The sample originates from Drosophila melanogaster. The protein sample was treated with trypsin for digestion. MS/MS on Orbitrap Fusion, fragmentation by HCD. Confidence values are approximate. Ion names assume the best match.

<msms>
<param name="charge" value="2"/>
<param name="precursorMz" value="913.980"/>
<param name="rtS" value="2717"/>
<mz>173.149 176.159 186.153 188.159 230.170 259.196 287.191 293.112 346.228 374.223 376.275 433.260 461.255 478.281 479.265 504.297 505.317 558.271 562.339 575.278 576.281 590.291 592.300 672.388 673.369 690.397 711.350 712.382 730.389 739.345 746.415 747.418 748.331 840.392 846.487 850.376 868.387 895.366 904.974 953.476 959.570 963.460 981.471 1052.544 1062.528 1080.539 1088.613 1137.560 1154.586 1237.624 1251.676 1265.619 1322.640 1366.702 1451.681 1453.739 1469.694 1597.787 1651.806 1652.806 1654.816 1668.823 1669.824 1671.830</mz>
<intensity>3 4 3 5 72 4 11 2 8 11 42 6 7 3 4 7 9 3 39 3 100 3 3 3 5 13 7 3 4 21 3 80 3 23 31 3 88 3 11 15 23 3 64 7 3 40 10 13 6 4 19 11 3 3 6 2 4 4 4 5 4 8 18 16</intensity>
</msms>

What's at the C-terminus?
K, lysine.

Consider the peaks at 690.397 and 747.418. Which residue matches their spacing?
The gap comes to 57.021. The residue that fits is glycine (G), residue mass 57.021.

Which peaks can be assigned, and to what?
y1 +K(tmt) (376.275), y2 +E (505.317), y3 +G (562.339), y4 +Q (690.397), y5 +G (747.418), y6 +V (846.487), y7 +L (959.570), y8 +E (1088.613), y9 +Y (1251.676), y10 +D (1366.702), y11 +S (1453.739), b1 +(tmt)-G (287.191), b2 +S (374.223), b3 +S (461.255), b4 +D (576.281), b5 +Y (739.345), b6 +E (868.387), b7 +L (981.471), b8 +V (1080.539), b9 +G (1137.560), b10 +Q (1265.619), b11 +G (1322.640), b12 +E (1451.681), y4-H2O (672.388), y4-NH3 (673.369), y5-NH3 (730.389), b4-H2O (558.271), b6-H2O (850.376), b7-H2O (963.460), b8-H2O (1062.528), a1 (259.196), a2 (346.228), a3 (433.260), a5 (711.350), a6 (840.392), a7 (953.476), a8 (1052.544), a10 (1237.624), precursor-H2O²⁺ (904.974), int(YE) (293.112), tag ion (230.170)

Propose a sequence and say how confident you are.
  (tmt)-GSSDYELVGQGEK(tmt)	99%

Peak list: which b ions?
b1, b2, b3, b4, b5, b6, b7, b8, b9, b10, b11 and b12.

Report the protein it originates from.
Dynactin subunit 2 (DCTN2-p50, Q7K2D2), residues 84 to 96.